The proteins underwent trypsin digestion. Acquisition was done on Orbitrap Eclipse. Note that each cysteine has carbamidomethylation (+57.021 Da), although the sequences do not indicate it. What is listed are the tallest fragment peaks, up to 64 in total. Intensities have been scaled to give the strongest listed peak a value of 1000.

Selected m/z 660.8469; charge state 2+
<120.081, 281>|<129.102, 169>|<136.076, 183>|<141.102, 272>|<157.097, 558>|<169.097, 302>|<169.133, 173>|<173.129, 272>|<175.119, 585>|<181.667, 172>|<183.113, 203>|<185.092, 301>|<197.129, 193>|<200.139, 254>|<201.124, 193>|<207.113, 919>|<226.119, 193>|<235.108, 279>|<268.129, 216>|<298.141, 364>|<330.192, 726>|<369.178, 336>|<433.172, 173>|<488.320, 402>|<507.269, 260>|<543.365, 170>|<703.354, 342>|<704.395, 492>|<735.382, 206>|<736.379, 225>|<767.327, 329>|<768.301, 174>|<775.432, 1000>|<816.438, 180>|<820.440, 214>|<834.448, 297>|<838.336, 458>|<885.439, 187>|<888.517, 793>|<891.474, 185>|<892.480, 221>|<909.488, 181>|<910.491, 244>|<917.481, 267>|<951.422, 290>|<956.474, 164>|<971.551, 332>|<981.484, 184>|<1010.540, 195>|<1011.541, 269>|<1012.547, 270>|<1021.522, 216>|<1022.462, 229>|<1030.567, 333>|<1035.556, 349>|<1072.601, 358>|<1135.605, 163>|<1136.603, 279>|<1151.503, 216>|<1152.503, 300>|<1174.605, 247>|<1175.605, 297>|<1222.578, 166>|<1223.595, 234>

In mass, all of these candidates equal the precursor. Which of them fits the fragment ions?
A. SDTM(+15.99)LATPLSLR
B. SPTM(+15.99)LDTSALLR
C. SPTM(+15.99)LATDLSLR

C: SPTM(+15.99)LATDLSLR. Matches among the b and y ions: 2 for A, 7 for B and 9 for C.

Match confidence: 0.99
Labelled peaks: a2 (157.097); y1 (175.119); b2 (185.092); b3-H2O (268.129); b4-CH4SO (369.178); b4 (433.172); y4 (488.320); y6 (704.395); y7 (775.432); y8 (888.517); y9-CH4SO (971.551); y9 (1035.556); y10-CH4SO (1072.601); y10 (1136.603)